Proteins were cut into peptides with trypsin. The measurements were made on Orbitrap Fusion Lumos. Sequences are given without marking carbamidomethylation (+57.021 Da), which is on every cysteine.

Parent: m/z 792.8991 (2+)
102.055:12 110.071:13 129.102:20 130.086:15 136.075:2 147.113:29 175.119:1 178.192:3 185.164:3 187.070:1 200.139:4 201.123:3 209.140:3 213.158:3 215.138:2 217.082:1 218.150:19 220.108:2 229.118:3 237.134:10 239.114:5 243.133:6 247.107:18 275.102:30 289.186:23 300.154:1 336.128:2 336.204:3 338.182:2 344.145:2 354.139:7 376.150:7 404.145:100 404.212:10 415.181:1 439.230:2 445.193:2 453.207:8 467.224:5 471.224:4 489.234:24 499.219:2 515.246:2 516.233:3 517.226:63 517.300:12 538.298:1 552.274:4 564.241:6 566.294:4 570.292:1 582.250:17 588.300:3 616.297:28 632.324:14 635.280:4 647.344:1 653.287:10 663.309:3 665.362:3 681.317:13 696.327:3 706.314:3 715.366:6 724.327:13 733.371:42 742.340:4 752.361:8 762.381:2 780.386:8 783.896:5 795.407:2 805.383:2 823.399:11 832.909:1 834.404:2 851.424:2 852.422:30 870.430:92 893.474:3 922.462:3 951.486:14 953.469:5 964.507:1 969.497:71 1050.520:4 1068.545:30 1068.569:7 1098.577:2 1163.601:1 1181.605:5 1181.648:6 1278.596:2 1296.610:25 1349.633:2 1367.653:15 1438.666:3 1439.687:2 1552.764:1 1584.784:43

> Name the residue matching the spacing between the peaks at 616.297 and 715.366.
Here the gap is 99.069, a match for valine (V) with its residue mass of 99.068.

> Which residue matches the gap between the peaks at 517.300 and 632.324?
The separation is 115.024, consistent with aspartate (D) at residue mass 115.027.

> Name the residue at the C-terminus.
That is lysine (K).

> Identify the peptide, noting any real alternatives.
[-17.0265]-QYELVVHTDIDAAK
ID confidence: 99%

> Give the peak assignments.
102.055 imm(E)
110.071 imm(H)
129.102 y1-H2O+
130.086 y1-NH3+
136.075 imm(Y)
147.113 y1+
185.164 LV-CO internal
187.070 DA internal
200.139 y2-H2O+
201.123 y2-NH3+
209.140 VH-CO internal
213.158 LV internal
215.138 EL-CO internal
217.082 TD internal
218.150 y2+
229.118 DI internal
237.134 VH internal
239.114 HT internal
243.133 EL internal
247.107 a2+
275.102 b2+
289.186 y3+
300.154 IDA internal
336.128 HTD-H2O internal
336.204 VVH internal
338.182 VHT internal
344.145 DID internal
354.139 HTD internal
376.150 a3+
404.145 b3+
404.212 y4+
415.181 DIDA internal
445.193 TDID internal
453.207 VHTD internal
467.224 HTDI internal
489.234 a4+
499.219 b4-H2O+
517.226 b4+
517.300 y5+
588.300 a5+
616.297 b5+
632.324 y6+
715.366 b6+
733.371 y7+
783.896 prec-H2O++
852.422 b7+
870.430 y8+
951.486 y9-H2O+
953.469 b8+
969.497 y9+
1068.569 y10+
1181.648 y11+
1278.596 b11-H2O+
1296.610 b11+
1349.633 b12-H2O+
1367.653 b12+
1584.784 prec+

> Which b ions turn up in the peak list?
b2, b3, b4, b5, b6, b7, b8, b11 and b12.

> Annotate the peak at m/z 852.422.
The ion b7+ gives the peak at m/z 852.422; it corresponds to the first 7 residues (QYELVVH), charge 1+.